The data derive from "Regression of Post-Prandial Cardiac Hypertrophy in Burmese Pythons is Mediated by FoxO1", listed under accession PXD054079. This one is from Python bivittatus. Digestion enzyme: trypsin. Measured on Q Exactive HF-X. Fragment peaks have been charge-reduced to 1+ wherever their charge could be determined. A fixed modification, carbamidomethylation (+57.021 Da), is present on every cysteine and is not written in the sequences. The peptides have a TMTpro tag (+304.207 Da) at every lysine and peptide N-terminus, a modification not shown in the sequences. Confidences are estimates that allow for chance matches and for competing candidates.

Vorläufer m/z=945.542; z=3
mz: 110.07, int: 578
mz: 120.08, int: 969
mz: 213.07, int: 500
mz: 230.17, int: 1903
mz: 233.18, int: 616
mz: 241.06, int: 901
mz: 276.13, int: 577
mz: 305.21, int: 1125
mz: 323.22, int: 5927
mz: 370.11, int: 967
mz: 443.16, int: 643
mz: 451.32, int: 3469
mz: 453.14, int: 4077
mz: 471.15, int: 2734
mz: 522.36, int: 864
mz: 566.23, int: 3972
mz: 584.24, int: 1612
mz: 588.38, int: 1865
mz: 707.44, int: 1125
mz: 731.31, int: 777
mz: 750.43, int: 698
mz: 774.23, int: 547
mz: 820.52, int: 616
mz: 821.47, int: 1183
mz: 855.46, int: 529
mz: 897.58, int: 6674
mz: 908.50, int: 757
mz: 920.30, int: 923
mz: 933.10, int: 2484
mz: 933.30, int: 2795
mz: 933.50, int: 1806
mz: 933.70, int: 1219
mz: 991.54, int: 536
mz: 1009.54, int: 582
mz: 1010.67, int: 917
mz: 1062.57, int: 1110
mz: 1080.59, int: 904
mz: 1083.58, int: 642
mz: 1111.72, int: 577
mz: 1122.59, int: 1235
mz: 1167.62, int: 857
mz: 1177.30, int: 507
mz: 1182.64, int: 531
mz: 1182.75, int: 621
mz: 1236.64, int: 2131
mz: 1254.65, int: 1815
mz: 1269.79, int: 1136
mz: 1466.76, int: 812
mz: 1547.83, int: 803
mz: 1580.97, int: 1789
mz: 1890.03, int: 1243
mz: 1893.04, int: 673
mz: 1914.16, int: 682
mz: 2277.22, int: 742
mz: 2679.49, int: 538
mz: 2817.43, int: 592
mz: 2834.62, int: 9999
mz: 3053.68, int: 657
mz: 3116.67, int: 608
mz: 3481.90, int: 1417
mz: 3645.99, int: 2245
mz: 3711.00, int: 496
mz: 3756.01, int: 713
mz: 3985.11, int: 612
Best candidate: SVTSAASTASSPTLSATLPLVHK, high, 99%
Elemental formula: C112[13C]14H214N28[15N]4O40; Intensity explained: 43%; Cleavages seen: 14 of 22; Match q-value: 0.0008; Protein: Dihydrolipoamide acetyltransferase component of pyruvate dehydrogenase complex (PDHX, A0A9F3QRT4); Residues: 149-171; Residues the ladder does not order: S1-A5, P12-L14, P19-V21
Marked peaks: [(110.07, "imm. H"), (305.21, "tag ion"), (451.32, "y1"), (588.38, "y2"), (750.43, "b5"), (821.47, "b6"), (897.58, "y5"), (908.50, "b7"), (991.54, "b8-H2O"), (1009.54, "b8"), (1010.67, "y6"), (1062.57, "b9-H2O"), (1080.59, "b9"), (1111.72, "y7"), (1167.62, "b10"), (1182.75, "y8"), (1236.64, "b11-H2O"), (1254.65, "b11"), (1269.79, "y9"), (1547.83, "b14-H2O"), (1580.97, "y12"), (2834.62, "p")]